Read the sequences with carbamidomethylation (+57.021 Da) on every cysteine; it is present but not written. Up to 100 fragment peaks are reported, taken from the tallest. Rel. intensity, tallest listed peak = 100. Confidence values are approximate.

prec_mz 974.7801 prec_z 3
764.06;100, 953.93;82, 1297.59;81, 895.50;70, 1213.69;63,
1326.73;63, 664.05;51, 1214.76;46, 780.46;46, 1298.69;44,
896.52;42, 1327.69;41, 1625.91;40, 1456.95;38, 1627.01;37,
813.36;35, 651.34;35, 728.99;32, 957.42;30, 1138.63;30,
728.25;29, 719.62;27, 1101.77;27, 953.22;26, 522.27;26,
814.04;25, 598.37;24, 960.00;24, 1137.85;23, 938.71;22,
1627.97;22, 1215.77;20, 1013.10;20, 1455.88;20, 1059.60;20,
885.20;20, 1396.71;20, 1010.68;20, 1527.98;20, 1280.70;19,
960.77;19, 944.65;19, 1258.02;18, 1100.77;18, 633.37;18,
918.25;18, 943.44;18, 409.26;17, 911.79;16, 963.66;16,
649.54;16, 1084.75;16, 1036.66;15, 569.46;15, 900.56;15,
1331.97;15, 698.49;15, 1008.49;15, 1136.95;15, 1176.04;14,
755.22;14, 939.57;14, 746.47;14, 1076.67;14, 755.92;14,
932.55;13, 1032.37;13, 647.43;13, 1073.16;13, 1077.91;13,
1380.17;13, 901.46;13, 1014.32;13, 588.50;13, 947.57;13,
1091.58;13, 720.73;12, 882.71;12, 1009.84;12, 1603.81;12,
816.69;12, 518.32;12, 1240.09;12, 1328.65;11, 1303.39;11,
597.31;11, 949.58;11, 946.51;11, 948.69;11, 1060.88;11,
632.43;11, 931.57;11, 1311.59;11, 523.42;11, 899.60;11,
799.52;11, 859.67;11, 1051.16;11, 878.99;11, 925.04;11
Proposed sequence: (carb)-EQAEELRNSLIEAVCELDEELM(ox)DK
Estimated confidence: low, 50%
Next best: something unlisted [low, 50%]
Precursor neutral mass: 2921.318 Da
Peak labels: 764.06 b13++, 1297.59 y10, 895.50 y7, 1213.69 b10, 1326.73 b11, 664.05 b11++, 1214.76 b10 13C, 780.46 y6, 1298.69 y10 13C, 896.52 y7 13C, 1327.69 b11 13C, 1625.91 b14, 1627.01 b14 13C, 813.36 b14++, 651.34 y5, 719.62 b12-H2O++, 522.27 y4, 1396.71 y11, 633.37 y5-H2O, 409.26 y3, 569.46 y9++, 1008.49 y8, 523.42 y4 13C

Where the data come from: Sample organism: Bacillus subtilis subsp. subtilis str. 168. Recorded for this sample: strain: 168 trp+; material: cells; extract: Lys-C digest; method: LTQ Orbitrap Elite, CID. Spectra were acquired by CID fragmentation. Low-resolution MS/MS; allow 0.5 m/z on fragment masses.